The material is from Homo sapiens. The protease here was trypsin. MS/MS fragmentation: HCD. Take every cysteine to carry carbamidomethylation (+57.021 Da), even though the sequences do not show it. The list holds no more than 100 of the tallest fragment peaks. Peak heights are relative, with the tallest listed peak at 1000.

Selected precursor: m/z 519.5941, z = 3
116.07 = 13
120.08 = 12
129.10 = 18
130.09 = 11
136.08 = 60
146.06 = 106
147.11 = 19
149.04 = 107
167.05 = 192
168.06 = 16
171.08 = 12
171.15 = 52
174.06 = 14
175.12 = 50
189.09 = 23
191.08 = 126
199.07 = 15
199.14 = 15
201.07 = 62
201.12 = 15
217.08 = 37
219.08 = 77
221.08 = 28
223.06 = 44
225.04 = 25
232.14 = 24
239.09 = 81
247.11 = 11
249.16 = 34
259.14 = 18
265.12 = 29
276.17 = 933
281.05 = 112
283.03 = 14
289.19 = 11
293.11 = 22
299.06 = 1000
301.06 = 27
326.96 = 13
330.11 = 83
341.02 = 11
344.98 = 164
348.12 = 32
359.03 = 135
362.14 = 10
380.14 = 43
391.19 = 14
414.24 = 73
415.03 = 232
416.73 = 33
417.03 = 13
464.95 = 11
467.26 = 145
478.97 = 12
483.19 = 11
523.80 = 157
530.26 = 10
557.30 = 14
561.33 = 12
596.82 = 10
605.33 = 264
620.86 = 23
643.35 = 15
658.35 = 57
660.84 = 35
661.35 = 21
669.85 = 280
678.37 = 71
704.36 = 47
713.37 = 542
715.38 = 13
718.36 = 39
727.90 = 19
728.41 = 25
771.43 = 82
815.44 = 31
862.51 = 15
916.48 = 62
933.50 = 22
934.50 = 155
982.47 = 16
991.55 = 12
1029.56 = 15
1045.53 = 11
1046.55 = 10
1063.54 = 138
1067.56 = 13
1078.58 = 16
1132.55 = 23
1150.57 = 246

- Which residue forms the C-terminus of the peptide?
  R = arginine.

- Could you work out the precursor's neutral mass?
  M = (m/z − 1.00728) × 3 = 1555.760 Da.

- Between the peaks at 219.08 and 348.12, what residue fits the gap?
  They sit 129.04 apart, and that matches glutamate (E) (residue mass 129.04).

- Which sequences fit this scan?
  1. MSEYITTALRDTR: secure

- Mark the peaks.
    136.08 immonium Y
  175.12 y1+
  189.09 SE-CO internal
  191.08 a2+
  199.07 SE-H2O internal
  201.07 b2-H2O+
  217.08 SE internal
  219.08 b2+
  259.14 y2-NH3+
  265.12 EY-CO internal
  276.17 y2+
  293.11 EY internal
  330.11 b3-H2O+
  348.12 b3+
  362.14 SEY-H2O internal
  380.14 SEY internal
  391.19 y3+
  416.73 y7++
  467.26 y8++
  523.80 y9++
  530.26 y4-NH3+
  596.82 y10-NH3++
  605.33 y10++
  643.35 y5-NH3+
  660.84 y11-H2O++
  669.85 y11++
  704.36 y12-H2O++
  713.37 y12++
  815.44 y7-NH3+
  916.48 y8-NH3+
  933.50 y8+
  1029.56 y9-NH3+

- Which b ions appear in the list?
  b2 and b3.